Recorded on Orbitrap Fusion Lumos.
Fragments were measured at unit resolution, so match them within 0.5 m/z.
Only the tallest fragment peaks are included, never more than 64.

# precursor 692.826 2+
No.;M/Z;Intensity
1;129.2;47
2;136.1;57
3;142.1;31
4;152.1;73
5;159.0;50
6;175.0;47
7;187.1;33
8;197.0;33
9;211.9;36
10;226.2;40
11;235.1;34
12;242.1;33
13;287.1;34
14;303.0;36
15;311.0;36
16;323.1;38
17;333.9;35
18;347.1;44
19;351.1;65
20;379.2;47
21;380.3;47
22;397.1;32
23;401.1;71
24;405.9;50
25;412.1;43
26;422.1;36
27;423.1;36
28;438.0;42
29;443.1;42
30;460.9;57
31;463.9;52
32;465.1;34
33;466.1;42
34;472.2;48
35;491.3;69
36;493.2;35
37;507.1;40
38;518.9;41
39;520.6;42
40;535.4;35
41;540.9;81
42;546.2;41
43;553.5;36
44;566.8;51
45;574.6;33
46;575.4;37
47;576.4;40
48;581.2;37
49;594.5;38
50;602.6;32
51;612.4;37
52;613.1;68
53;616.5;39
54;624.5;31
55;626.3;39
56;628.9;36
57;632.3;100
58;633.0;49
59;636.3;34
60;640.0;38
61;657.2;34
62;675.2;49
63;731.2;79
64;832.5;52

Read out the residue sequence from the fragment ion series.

The precursor has m/z 692.826 and charge 2+, which gives a neutral mass of 1383.637 Da.

We read the y series from the C-terminus, starting from water plus a proton (19.018):
y1 175.0: +156.0 = R
y3 401.1: +226.1 = maybe E + P, or L/I + L/I; order not shown
y5 575.4: +174.3 = maybe A + C, or S + S; order not shown
y6 632.3: +56.9 = G
y7 731.2: +98.9 = V
y8 832.5: +101.3 = T
The gap from the last y ion to the whole peptide (MH+) is 552.1, which corresponds to unidentified residues

Reading, N- to C-terminus: {552.1}TVG{174.3}{226.1}R (unresolved stretches are given as masses).

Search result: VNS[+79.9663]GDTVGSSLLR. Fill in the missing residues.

552.1: VNS[+79.9663]GD, 552.158 by calculation
174.3: SS, 174.064 by calculation
226.1: LL, 226.168 by calculation
Total: 1383.640 Da calculated, 1383.637 Da from the precursor.

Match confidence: 98%
Labelled peaks: 632.3 (y6) | 731.2 (y7) | 401.1 (y3) | 832.5 (y8) | 175.0 (y1) | 438.0 (b4) | 575.4 (y5)